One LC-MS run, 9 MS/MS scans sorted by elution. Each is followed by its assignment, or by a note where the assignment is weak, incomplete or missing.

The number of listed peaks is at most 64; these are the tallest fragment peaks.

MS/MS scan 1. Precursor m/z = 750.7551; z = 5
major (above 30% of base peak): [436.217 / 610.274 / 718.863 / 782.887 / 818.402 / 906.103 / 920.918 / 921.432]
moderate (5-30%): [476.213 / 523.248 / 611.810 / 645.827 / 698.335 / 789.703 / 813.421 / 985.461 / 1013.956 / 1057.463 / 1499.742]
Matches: {"RLLEGEDAHLSSQQASGQSYSSREVFTSSSSSSSR with an M+2 precursor": "tentative", "RLLEGEDAHLSSQQASGQ[Deamidated]SYSSREVFTSSSSSSSR with an M+1 precursor": "doubtful"}
Annotated peaks for the leading candidate: [(436.217, "y(4)"), (523.248, "y(5)"), (610.274, "y(6)"), (645.827, "b(12)-H2O^2+"), (718.863, "b(13)^2+"), (782.887, "b(14)^2+"), (813.421, "b(7)"), (818.402, "b(15)^2+"), (906.103, "b(25)^3+"), (920.918, "y(17)^2+")]

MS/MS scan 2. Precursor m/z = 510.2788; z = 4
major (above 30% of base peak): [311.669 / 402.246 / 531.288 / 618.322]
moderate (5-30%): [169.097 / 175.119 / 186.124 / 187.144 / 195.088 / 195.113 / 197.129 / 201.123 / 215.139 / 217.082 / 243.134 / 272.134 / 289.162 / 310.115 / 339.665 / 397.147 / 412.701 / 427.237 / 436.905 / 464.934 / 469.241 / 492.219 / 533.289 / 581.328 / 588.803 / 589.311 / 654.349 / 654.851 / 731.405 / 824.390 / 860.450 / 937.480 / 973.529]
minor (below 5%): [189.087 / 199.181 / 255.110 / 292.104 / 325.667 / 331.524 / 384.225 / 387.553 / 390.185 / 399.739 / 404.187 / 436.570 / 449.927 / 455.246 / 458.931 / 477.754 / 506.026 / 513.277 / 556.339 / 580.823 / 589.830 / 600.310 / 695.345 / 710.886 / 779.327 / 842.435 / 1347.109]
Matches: {"HGDSLK[Carbamidomethyl]EIKIEISELNR": "leaning"}
Annotated peaks: [(175.119, "y(1)"), (189.087, "internal SE-CO"), (195.088, "b(2)"), (201.123, "internal SL"), (215.139, "internal EI-CO"), (217.082, "internal SE"), (243.134, "internal EI"), (272.134, "y(2)-NH3"), (289.162, "y(2)"), (292.104, "b(3)-H2O"), (310.115, "b(3)"), (339.665, "b(6)-NH3^2+"), (397.147, "b(4)"), (402.246, "y(3)"), (404.187, "b(7)-NH3^2+"), (412.701, "b(7)^2+"), (436.570, "b(11)^3+"), (469.241, "b(8)^2+"), (492.219, "b(5)-H2O"), (506.026, "parent-NH3^4+"), (513.277, "y(4)-H2O"), (531.288, "y(4)"), (533.289, "b(9)^2+"), (580.823, "b(10)-H2O^2+"), (589.830, "b(10)^2+"), (600.310, "y(5)-H2O"), (618.322, "y(5)"), (654.349, "b(11)^2+"), (654.851, "b(11)^2+ M+1"), (695.345, "b(6)"), (731.405, "y(6)"), (824.390, "b(7)"), (842.435, "y(7)-H2O"), (860.450, "y(7)"), (937.480, "b(8)"), (973.529, "y(8)")]

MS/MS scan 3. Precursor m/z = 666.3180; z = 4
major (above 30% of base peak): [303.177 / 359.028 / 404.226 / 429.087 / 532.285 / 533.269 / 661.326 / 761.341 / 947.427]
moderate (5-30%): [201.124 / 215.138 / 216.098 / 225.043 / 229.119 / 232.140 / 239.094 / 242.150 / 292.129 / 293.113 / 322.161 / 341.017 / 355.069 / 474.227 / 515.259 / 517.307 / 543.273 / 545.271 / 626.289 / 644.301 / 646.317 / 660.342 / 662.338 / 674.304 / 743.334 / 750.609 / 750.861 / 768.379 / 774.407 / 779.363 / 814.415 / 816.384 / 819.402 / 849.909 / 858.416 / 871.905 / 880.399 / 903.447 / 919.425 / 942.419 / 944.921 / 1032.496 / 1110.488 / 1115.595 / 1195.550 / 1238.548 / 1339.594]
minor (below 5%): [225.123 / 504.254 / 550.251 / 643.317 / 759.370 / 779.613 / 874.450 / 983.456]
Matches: {"SRTEAESWYQTKYEELQQ[Deamidated]TAGR": "leaning", "SRTEAESWYQTKYEELQ[Deamidated]QTAGR": "doubtful"}
Annotated peaks for the leading candidate: [(232.140, "y(2)"), (242.150, "internal LQ"), (292.129, "internal YQ"), (293.113, "internal YE"), (303.177, "y(3)"), (322.161, "y(6)-H2O^2+"), (404.226, "y(4)"), (474.227, "b(4)"), (515.259, "y(5)-H2O"), (533.269, "y(5)"), (545.271, "b(5)"), (550.251, "internal KYEE"), (643.317, "y(6)-H2O"), (644.301, "y(6)-NH3"), (646.317, "a(6)"), (661.326, "y(6)"), (662.338, "y(11)^2+"), (674.304, "b(6)"), (743.334, "b(7)-H2O"), (761.341, "b(7)"), (768.379, "y(13)-NH3^2+"), (774.407, "y(7)"), (849.909, "y(14)-NH3^2+"), (858.416, "y(14)^2+"), (880.399, "b(14)^2+"), (903.447, "y(8)"), (919.425, "a(8)"), (944.921, "b(15)^2+"), (947.427, "b(8)"), (1032.496, "y(9)"), (1110.488, "b(9)"), (1195.550, "y(10)"), (1238.548, "b(10)"), (1339.594, "b(11)")]

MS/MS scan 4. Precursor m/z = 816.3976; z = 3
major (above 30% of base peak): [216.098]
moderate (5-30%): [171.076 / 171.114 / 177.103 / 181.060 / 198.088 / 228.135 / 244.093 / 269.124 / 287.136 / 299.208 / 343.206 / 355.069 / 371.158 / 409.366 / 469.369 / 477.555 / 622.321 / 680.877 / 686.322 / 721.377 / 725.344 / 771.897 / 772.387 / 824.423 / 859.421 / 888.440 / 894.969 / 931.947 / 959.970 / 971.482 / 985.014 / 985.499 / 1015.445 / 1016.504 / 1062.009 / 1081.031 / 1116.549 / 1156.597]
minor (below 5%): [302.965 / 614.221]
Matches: {"TNAENEFVTIK[Carbamidomethyl]KDVDGAYM[Oxidation]TK": "doubtful", "TNAENEFVTIKK[Carbamidomethyl]DVDGAYM[Oxidation]TK": "doubtful"}
Annotated peaks for the leading candidate: [(198.088, "b(2)-H2O"), (216.098, "b(2)"), (244.093, "internal EN"), (269.124, "b(3)-H2O"), (287.136, "b(3)"), (299.208, "internal IK[Carbamidomethyl]"), (622.321, "y(6)-CH4SO"), (686.322, "y(6)"), (721.377, "y(12)^2+"), (771.897, "y(13)^2+"), (894.969, "y(15)^2+"), (1015.445, "y(9)"), (1016.504, "y(17)^2+"), (1081.031, "y(18)^2+"), (1116.549, "y(19)^2+")]

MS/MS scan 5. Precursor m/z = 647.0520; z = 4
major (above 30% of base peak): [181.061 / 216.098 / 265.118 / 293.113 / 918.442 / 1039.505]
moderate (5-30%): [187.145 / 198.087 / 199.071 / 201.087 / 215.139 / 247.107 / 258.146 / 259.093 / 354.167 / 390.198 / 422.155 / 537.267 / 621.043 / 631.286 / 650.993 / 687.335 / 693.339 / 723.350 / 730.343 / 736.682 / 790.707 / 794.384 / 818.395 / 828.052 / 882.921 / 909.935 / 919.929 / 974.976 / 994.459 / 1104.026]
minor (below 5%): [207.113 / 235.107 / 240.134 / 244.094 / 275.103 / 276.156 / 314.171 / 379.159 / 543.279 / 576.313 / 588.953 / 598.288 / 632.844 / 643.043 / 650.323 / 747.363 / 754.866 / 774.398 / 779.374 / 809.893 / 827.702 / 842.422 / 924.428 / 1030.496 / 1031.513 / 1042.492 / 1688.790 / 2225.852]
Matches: {"SQYEQ[Deamidated]LAEQNRKDAEAWFNEK": "confident"}
Modified residues: deamidation on Q5 | Monoisotopic mass: 2584.1830 Da | Explained intensity: 74%
Annotated peaks: [(198.087, "b(2)-H2O"), (199.071, "b(2)-NH3"), (201.087, "internal AE"), (216.098, "b(2)"), (244.094, "internal NE"), (258.146, "y(2)-H2O"), (259.093, "internal EQ[Deamidated]"), (265.118, "internal YE-CO"), (275.103, "internal YE-H2O"), (276.156, "y(2)"), (293.113, "internal YE"), (314.171, "internal Q[Deamidated]LA"), (379.159, "b(3)"), (390.198, "y(3)"), (422.155, "internal YEQ[Deamidated]"), (537.267, "y(4)"), (588.953, "y(14)^3+"), (650.323, "y(16)^3+"), (693.339, "y(17)^3+"), (723.350, "y(5)"), (730.343, "b(12)-NH3^2+"), (790.707, "y(19)^3+"), (794.384, "y(6)"), (809.893, "y(13)-NH3^2+"), (818.395, "y(13)^2+"), (882.921, "y(14)^2+"), (909.935, "y(15)-NH3^2+"), (918.442, "y(15)^2+"), (974.976, "y(16)^2+"), (994.459, "y(8)"), (1030.496, "y(17)-H2O^2+"), (1039.505, "y(17)^2+"), (1104.026, "y(18)^2+")]

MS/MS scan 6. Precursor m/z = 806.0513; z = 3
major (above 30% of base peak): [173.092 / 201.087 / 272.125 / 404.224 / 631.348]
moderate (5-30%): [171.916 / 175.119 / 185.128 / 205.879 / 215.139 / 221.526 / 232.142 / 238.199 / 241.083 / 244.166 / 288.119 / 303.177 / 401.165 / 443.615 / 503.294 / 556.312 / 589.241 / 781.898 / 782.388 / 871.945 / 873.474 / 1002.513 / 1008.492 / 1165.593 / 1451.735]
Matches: {"AEAESWYQTK[Carbamidomethyl]YEELQVTAGR": "leaning"}
Annotated peaks: [(173.092, "a(2)"), (175.119, "y(1)"), (201.087, "b(2)"), (232.142, "y(2)"), (272.125, "b(3)"), (288.119, "internal AES"), (303.177, "y(3)"), (401.165, "b(4)"), (404.224, "y(4)"), (503.294, "y(5)"), (631.348, "y(6)"), (781.898, "y(13)-NH3^2+"), (871.945, "y(14)^2+"), (873.474, "y(8)"), (1002.513, "y(9)"), (1008.492, "y(16)^2+"), (1165.593, "y(10)"), (1451.735, "y(12)")]

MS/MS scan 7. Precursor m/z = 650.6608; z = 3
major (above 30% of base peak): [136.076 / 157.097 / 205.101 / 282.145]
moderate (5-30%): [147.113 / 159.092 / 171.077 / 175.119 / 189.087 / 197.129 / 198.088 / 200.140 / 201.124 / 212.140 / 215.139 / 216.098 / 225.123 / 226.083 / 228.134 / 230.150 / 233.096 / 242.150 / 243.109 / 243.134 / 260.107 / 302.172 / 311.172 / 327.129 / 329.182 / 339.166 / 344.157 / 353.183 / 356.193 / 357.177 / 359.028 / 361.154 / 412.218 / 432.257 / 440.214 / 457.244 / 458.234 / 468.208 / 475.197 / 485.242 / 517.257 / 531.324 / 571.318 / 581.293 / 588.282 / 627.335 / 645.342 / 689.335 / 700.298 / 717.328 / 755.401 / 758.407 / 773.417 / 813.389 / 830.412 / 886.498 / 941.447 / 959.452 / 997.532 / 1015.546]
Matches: {"TMQNLEIELQSQLSM[Carbamidomethyl]K": "leaning"}
Annotated peaks: [(147.113, "y(1)"), (205.101, "a(2)"), (233.096, "b(2)"), (311.172, "internal LQS-H2O"), (329.182, "internal LQS"), (339.166, "internal NLE-H2O"), (344.157, "internal QSQ"), (356.193, "internal QNL"), (357.177, "internal NLE"), (361.154, "b(3)"), (457.244, "internal LQSQ"), (475.197, "b(4)"), (588.282, "b(5)"), (645.342, "y(5)-H2O"), (689.335, "a(6)"), (700.298, "b(6)-NH3"), (717.328, "b(6)"), (813.389, "b(7)-NH3"), (830.412, "b(7)"), (941.447, "b(8)-H2O"), (959.452, "b(8)")]

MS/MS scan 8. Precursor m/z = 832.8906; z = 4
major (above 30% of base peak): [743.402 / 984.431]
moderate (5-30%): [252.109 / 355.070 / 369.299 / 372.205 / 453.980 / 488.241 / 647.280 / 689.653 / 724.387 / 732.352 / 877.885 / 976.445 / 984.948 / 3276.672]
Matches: {"NHEEEM[Oxidation]LALRGQTGGDVNVEMDAAPGVDLSR with an M+2 precursor": "tentative", "NHEEEMLALRGQTGGDVNVEM[Oxidation]DAAPGVDLSR with an M+2 precursor": "doubtful"}
Annotated peaks for the leading candidate: [(252.109, "b(2)"), (372.205, "y(7)^2+"), (689.653, "b(19)^3+"), (743.402, "y(7)"), (877.885, "b(16)^2+"), (984.431, "b(18)^2+")]

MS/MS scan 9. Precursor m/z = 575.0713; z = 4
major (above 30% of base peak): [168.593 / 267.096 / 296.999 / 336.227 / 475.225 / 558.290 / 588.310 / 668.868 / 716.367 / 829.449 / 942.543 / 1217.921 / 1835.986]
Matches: {"NKILTATVDNANVLLQIDNAR with an M+1 precursor": "fairly confident"}
Modified residues: none | Monoisotopic mass: 2295.2547 Da | Explained intensity: 60%
Annotated peaks: [(475.225, "y(4)"), (588.310, "y(5)"), (668.868, "b(13)-H2O^2+"), (716.367, "y(6)"), (829.449, "y(7)"), (942.543, "y(8)")]

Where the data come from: Taxon: Escherichia coli. Recorded for this sample: material: seawater plankton. Proteolysis was carried out with trypsin. Spectra from Q Exactive.